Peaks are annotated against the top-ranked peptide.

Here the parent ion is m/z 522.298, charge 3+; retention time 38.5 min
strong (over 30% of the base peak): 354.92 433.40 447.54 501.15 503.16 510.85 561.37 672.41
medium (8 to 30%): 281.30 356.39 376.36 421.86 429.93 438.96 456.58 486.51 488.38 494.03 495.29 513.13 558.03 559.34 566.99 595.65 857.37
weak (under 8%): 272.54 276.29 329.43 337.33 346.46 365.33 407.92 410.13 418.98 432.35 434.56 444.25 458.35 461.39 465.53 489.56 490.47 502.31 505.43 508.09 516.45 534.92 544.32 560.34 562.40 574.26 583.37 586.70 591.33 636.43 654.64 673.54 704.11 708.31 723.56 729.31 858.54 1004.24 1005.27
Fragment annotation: b7++ (503.16), y2+ (433.40), b4+ (672.41), y4++ (354.92), y3+ (561.37), y6++ (447.54), b6+ (857.37), b9++ (595.65), b8++ (566.99), y1+ (376.36), b5-H2O++ (356.39), b8-H2O++ (558.03), b7-H2O++ (494.03), b3+ (559.34), y3++ (281.30), y2+ isotope (434.56), y3+ isotope (562.40), b4+ isotope (673.54), b6+ isotope (858.54), y4+ (708.31), b5++ (365.33), b2+ (458.35), y3-NH3+ (544.32)
Candidates:
* (tmt)-DLTIGQM(ox)QGK(tmt), 99%
Chemical formula: C61[13C]8H119N15[15N]2O21S
Monoisotopic mass: 1563.8696 Da
Bonds covered: 8 of 9
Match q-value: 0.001
From protein: Protein phosphatase methylesterase 1 (PPME1, Q9Y570)
Position in protein: 329-338
Organism: Homo sapiens

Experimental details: Sampled organism(s): Homo sapiens. The sample: run type: fraction series; material: hiPSC-derived pancreatic endocrine cells and adult pancreatic islets (mixed in TMT pool); extract: basic pH reversed-phase peptide fraction. enzyme=trypsin. For these measurements the instrument was Orbitrap Fusion and fragmentation was done by CID. Fragment tolerance: 0.5 m/z.